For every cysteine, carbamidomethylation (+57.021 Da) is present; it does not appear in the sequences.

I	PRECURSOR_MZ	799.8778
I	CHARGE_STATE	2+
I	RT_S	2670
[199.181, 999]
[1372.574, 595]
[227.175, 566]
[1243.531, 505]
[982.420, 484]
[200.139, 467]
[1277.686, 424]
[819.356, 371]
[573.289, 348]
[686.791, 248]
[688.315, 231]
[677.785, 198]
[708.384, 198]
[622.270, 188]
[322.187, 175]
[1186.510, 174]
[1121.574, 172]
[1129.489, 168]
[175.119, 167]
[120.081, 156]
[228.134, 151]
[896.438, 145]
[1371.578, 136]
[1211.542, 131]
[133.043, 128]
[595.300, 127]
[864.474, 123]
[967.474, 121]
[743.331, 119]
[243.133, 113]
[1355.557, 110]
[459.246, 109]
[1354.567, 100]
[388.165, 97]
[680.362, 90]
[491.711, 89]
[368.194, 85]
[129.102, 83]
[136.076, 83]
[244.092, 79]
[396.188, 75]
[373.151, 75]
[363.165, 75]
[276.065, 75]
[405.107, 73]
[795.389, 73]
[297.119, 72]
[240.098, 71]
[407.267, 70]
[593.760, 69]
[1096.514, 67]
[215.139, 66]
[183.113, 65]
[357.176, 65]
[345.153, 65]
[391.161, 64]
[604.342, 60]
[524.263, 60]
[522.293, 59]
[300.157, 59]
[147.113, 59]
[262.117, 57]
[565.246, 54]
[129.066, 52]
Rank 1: LLEGGFYMDNHFR 0.99
Formula: C73H103N19O20S
Calculated monoisotopic mass: 1597.7347 Da
Bond coverage: 12 of 12
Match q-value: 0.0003
Order not shown by the fragments: none
Annotated peaks: 175.12 = y1 | 322.19 = y2 | 459.25 = y3 | 573.29 = y4 | 688.32 = y5 | 819.36 = y6 | 982.42 = y7 | 491.71 = y7 2+ | 1129.49 = y8 | 565.25 = y8 2+ | 1186.51 = y9 | 593.76 = y9 2+ | 1243.53 = y10 | 622.27 = y10 2+ | 1372.57 = y11 | 686.79 = y11 2+ | 743.33 = y12 2+ | 227.18 = b2 | 1354.57 = y11-H2O | 1355.56 = y11-NH3 | 677.79 = y11-H2O 2+ | 199.18 = a2 | 215.14 = LE-CO internal | 243.13 = LE internal | 244.09 = EGG internal | 262.12 = GGF internal | 300.16 = LEG internal | 357.18 = LEGG internal | 391.16 = EGGF internal | 120.08 = F immonium | 136.08 = Y immonium

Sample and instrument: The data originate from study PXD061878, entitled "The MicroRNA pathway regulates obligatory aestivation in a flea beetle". Species: Psylliodes chrysocephalus. Experimental condition: material: whole body, adult females (pool of 4). Digestion enzyme: trypsin. Precursors were fragmented using HCD; instrument: Q Exactive.